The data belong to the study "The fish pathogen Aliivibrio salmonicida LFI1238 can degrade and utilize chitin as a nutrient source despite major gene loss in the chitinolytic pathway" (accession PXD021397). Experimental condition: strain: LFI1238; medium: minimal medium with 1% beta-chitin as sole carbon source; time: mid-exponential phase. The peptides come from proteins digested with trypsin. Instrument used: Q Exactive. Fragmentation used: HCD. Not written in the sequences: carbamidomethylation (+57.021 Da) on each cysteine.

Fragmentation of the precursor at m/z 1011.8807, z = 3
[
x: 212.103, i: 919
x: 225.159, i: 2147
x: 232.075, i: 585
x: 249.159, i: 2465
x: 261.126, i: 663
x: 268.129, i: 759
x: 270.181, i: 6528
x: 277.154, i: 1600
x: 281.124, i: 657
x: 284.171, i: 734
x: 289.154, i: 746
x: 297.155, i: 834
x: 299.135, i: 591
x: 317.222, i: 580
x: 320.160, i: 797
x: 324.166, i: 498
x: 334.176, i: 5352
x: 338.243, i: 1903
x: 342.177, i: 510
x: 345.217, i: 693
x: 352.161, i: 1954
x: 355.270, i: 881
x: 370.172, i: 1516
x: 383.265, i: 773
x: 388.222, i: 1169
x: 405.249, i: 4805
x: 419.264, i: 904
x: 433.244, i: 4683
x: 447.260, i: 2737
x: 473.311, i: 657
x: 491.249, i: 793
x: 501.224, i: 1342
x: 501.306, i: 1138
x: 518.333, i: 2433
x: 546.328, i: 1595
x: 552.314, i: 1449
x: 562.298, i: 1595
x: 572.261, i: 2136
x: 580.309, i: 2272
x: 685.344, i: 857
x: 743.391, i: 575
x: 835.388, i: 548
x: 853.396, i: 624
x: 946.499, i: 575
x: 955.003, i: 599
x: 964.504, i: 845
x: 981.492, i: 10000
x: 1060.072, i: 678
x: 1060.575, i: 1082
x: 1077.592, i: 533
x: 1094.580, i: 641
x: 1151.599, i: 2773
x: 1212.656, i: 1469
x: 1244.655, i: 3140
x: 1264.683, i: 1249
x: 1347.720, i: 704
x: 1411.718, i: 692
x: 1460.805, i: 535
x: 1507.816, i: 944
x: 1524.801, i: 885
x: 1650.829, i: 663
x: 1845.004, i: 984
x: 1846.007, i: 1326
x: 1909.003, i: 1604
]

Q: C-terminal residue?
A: It is lysine (K).

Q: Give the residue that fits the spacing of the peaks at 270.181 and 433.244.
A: Between the peaks lies a gap of 163.063, matching tyrosine (Y), for which the residue mass is 163.063.

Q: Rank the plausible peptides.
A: VGLYIPGGSAPLPSTVLM(ox)LGIPAQIAGCHK
Confidence: 99%

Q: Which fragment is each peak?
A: {"y_2": 284.171, "y_4": 501.224, "y_5": 572.261, "y_6": 685.344, "y_9": 981.492, "y_9^2": 491.249, "y_10": 1094.580, "y_11": 1151.599, "y_12": 1264.683, "y_13": 1411.718, "y_14": 1524.801, "y_18": 1909.003, "y_18^2": 955.003, "y_20^2": 1060.072, "y_25^2": 1244.655, "b_3": 270.181, "b_4": 433.244, "b_5": 546.328, "y_13-CH4SO": 1347.720, "y_14-CH4SO": 1460.805, "y_18-CH4SO": 1845.004, "y_18-NH3^2": 946.499, "y_25-CH4SO^2": 1212.656, "a_4": 405.249, "a_5": 518.333, "internal-PGG": 212.103, "internal-LY-CO": 249.159, "internal-LM(ox)": 261.126, "internal-LY": 277.154, "internal-PAQ": 297.155, "internal-PGGS": 299.135, "internal-GLY": 334.176, "internal-PGGSA": 370.172, "internal-GLYI": 447.260, "y_20^2 isotope": 1060.575, "y_18-CH4SO isotope": 1846.007}